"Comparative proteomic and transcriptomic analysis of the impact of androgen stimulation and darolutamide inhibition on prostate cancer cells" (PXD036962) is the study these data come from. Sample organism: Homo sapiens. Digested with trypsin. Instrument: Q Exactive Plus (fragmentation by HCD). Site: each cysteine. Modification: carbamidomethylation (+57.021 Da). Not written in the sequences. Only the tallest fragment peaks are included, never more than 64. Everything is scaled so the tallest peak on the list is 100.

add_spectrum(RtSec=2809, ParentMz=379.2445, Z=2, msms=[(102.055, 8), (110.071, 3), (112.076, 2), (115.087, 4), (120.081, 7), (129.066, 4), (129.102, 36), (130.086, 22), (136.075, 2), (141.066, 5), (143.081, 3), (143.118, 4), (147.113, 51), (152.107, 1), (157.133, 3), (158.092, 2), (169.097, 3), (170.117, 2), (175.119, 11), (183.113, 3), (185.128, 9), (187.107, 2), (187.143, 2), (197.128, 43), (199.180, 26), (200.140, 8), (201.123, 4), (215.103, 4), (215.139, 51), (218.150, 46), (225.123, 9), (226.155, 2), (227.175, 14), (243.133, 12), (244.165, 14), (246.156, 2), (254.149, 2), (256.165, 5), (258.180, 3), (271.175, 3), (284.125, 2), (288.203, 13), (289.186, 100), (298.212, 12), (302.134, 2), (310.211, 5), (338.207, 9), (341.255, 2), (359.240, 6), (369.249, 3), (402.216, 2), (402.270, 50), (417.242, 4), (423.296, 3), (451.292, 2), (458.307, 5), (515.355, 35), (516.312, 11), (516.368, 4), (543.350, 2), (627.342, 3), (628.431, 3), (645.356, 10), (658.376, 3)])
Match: ELLIAAK
Estimated confidence: 50%
Close rivals: EILLAAK, 50%
I/L variants: identical fragment masses.
Measured neutral mass: 756.474 Da
Matched peaks (top candidate): {"a1": 102.06, "internal AA-CO": 115.09, "y1-H2O": 129.10, "y1-NH3": 130.09, "internal AA": 143.08, "y1": 147.11, "internal IA-CO": 157.13, "internal IA": 185.13, "internal LL-CO": 199.18, "y2-H2O": 200.14, "y2-NH3": 201.12, "a2": 215.14, "y2": 218.15, "b2-H2O": 225.12, "internal LL": 227.18, "b2": 243.13, "internal IAA": 256.17, "y5²⁺": 258.18, "y3-H2O": 271.18, "y3": 289.19, "internal LIA": 298.21, "b3-H2O": 338.21, "internal LIAA": 369.25, "y4": 402.27, "b4-H2O": 451.29, "y5": 515.36}